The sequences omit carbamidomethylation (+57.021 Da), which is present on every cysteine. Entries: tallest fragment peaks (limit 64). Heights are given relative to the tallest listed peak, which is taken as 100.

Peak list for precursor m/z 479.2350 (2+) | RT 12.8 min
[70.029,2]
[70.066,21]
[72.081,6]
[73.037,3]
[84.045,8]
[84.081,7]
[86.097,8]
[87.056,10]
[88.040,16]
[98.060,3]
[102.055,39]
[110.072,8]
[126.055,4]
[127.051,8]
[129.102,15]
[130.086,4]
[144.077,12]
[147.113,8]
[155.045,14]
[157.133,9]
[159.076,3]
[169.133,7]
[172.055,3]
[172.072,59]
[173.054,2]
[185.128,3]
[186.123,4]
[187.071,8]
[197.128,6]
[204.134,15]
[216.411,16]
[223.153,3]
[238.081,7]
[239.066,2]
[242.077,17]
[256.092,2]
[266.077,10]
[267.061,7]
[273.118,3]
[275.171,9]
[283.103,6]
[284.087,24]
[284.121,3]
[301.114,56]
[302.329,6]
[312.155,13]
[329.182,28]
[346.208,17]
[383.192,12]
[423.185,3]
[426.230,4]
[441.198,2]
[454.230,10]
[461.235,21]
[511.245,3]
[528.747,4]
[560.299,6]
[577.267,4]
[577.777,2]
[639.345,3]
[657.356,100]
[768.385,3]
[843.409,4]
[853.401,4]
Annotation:
147.113 y1 +K
204.134 y2 +G
275.171 y3 +A
346.208 y4 +A
461.235 y5 +D
560.299 y6 +V
657.356 y7 +P
329.182 y7^2
172.072 b2 +NG
301.114 b3 +E
129.102 y1-18
130.086 y1-17
186.123 y2-18
639.345 y7-18
768.385 y8-18
155.045 b2-17
283.103 b3-18
284.087 b3-17
87.056 a1
144.077 a2
273.118 a3
159.076 internal GE-28
169.133 internal PV-28
187.071 internal GE
197.128 internal PV
312.155 internal PVD
383.192 internal GEPV
441.198 internal EPVD
454.230 internal PVDAA
70.066 P immonium
72.081 V immonium
84.045 E-18 immonium
84.081 K-17 immonium
88.040 D immonium
102.055 E immonium
ID: NGEPVDAAGK
Probability: 99%
Mods: none
Mass error: -0.9 ppm
Explained intensity: 79%
Bond coverage: 8 of 9
Measured neutral mass: 956.455 Da
Stretches of unproven order: N1-G2

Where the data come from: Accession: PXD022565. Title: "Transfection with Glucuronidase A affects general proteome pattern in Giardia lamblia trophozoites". Derived from Giardia duodenalis assemblage B. Conditions of this sample: strain: WBC6; material: trophozoites; genotype: wild type (untransfected); medium: modified TYI-S-33. Proteolysis: trypsin. Data were collected with HCD fragmentation on Q Exactive HF.